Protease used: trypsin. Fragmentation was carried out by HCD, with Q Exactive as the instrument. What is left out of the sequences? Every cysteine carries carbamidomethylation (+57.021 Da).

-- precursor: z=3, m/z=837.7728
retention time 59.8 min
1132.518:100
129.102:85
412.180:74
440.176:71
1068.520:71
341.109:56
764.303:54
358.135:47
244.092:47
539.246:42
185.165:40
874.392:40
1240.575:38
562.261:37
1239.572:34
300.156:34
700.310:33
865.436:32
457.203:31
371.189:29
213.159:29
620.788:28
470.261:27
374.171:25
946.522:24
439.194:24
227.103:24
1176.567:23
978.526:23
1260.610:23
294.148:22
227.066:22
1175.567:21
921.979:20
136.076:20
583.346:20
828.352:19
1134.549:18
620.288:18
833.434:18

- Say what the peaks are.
  y1-H2O 129.102, VL-CO internal 185.165, VL internal 213.159, b2-NH3 227.066, PE internal 227.103, b2 244.092, y2 294.148, ALD internal 300.156, b3-NH3 341.109, b3 358.135, ALDA internal 371.189, b4-NH3 440.176, b4 457.203, b5-NH3 539.246, y6-CH4SO 700.310, y16-CH4SO++ 833.434, y16++ 865.436, y17++ 921.979, y18-CH4SO++ 946.522, y18++ 978.526, y10-CH4SO 1068.520, y10 1132.518, y11 1260.610

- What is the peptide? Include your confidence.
  QDNVVLIALDAVKPGTLPEDEM(ox)K [firm]

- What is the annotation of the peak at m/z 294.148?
  The peak at m/z 294.148 belongs to y2, i.e. the last 2 residues (MK), charge 1+.

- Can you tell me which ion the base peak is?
  Peak m/z 1132.518 -> y10: the last 10 residues (PGTLPEDEMK), charge 1+.

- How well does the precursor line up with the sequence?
  Calculation gives m/z 837.7719, hence an error of +1.1 ppm.